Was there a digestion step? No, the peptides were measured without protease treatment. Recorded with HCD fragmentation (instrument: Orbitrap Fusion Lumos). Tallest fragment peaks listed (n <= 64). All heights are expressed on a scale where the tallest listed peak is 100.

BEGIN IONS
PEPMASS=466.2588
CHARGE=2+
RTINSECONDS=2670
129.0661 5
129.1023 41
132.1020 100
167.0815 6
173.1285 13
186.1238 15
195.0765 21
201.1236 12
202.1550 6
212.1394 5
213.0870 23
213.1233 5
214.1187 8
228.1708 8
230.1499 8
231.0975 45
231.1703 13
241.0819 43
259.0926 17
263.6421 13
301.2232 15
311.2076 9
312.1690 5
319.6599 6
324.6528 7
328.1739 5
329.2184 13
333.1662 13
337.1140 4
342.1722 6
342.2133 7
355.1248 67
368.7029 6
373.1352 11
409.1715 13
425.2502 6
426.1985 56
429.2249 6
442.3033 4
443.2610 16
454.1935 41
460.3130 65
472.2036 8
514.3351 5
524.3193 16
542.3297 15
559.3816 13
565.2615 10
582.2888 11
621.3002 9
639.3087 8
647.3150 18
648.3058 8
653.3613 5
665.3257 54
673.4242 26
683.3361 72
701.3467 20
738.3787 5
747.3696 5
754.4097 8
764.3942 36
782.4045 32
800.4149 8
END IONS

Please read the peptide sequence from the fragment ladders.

Since the precursor at m/z 466.2588 has charge 2+, its neutral mass is 930.503 Da.

y ladder as read from the C-terminus, with water plus a proton (19.018) as the base:
y1 132.1020: +113.0842 = L/I
y2 231.1703: +99.0683 = V
y4 460.3130: +229.1427 = possibly K + T
y5 559.3816: +99.0686 = V
y6 673.4242: +114.0426 = N
Delta (MH+ - last y): 258.09 = perhaps E + E

We read the b series from the N-terminus, starting from a proton (1.007):
b2 259.0926: +258.0853 = perhaps E + E
b3 373.1352: +114.0426 = N
b4 472.2036: +99.0684 = V
b6 701.3467: +229.1431 = possibly K + T
b7 800.4149: +99.0682 = V
Difference between MH+ less water and the last b ion: 113.08 = L/I

Putting the steps together: [258.0853]NV[229.1431]VL. This is not a full sequence. L = Leu or Ile.

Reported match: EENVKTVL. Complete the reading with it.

EE accounts for the 258.0853 gap (calc. 258.085).
KT accounts for the 229.1431 gap (calc. 229.143).
Its calculated mass is 930.502 Da, and the precursor gives 930.503.

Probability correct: 99%
Interpreted peaks: y1 132.1020; y2 231.1703; y4 460.3130; y5 559.3816; y6 673.4242; b2 259.0926; b3 373.1352; b4 472.2036; b6 701.3467; b7 800.4149; y4-18 442.3033; b2-18 241.0819; b3-18 355.1248; b4-18 454.1935; b5-18 582.2888; b6-18 683.3361; b6-18^2+ 342.1722; b7-18 782.4045; a2 231.0975; int TV-28 173.1285; int NV-28 186.1238; int TV 201.1236; int KT-28 202.1550; int KT-18 212.1394; int NV 214.1187; int VK 228.1708; int KT 230.1499; int VKT-18 311.2076; int VKT 329.2184; int NVK 342.2133; int NVKT 443.2610